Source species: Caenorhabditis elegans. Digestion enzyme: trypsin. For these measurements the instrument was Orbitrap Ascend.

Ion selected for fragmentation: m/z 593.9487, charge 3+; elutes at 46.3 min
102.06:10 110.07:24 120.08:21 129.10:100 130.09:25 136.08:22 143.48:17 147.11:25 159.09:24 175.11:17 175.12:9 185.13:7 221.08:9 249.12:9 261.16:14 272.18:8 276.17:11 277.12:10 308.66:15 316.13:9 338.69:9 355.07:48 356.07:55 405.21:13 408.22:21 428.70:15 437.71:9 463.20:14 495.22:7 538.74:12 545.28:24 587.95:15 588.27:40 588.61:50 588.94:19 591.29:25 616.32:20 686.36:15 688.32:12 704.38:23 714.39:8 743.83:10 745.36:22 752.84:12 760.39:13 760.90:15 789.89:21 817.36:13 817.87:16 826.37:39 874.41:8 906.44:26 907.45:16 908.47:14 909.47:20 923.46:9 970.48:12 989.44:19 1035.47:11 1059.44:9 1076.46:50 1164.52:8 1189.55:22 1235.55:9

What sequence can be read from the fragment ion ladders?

In neutral form, the 3+ precursor at m/z 593.9487 has a mass of 1778.824 Da.

y ions in order from the C-terminus, measured from water plus a proton (19.018):
y1 147.11: +128.09 = K
y2 261.16: +114.05 = N
y3 408.22: +147.06 = F
y4 545.28: +137.06 = H
y5 616.32: +71.04 = A
y6 745.36: +129.04 = E
y7 874.41: +129.05 = E
y8 989.44: +115.03 = D
y9 1076.46: +87.02 = S
y10 1189.55: +113.09 = L/I
What remains between the final y ion and the whole peptide (MH+)? 590.28 = residues left unassigned

The b series is read from the N-terminus and starts from a proton (1.007):
b2 276.17: +275.16 = a gap (could be F + K, in either order)
b3 405.21: +129.04 = E
b4 591.29: +186.08 = W
b5 704.38: +113.09 = L/I
b7 906.44: +202.06 = a gap (could be A + M, or D + S, in either order)
b8 1035.47: +129.03 = E
b9 1164.52: +129.05 = E
b10 1235.55: +71.03 = A

Partial sequence: <275.16>EWLSDEEAHFNK. Any L could be I.

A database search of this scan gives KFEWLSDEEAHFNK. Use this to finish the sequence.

Gap 275.16 -> KF (275.163)
Peptide mass: 1778.826 Da (calculated).

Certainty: confident
Explained peaks: 102.06 is imm(E), 110.07 is imm(H), 120.08 is imm(F), 129.10 is y1-H2O+, 130.09 is y1-NH3+, 147.11 is y1+, 159.09 is imm(W), 249.12 is int. FE-CO, 261.16 is y2+, 276.17 is b2+, 277.12 is int. FE, 308.66 is y5++, 316.13 is int. EW, 405.21 is b3+, 408.22 is y3+, 428.70 is y7-H2O++, 437.71 is y7++, 463.20 is int. FEW, 495.22 is y8++, 538.74 is y9++, 545.28 is y4+, 587.95 is p-H2O+++, 588.27 is p-NH3+++, 588.61 is p-NH3+++ 13C, 591.29 is b4+, 616.32 is y5+, 686.36 is b5-H2O+, 688.32 is y11++, 704.38 is b5+, 743.83 is y12-H2O++, 745.36 is y6+, 752.84 is y12++, 817.36 is b13++, 817.87 is y13-NH3++, 826.37 is y13++, 874.41 is y7+, 906.44 is b7+, 989.44 is y8+, 1035.47 is b8+, 1059.44 is y9-NH3+, 1076.46 is y9+, 1164.52 is b9+, 1189.55 is y10+, 1235.55 is b10+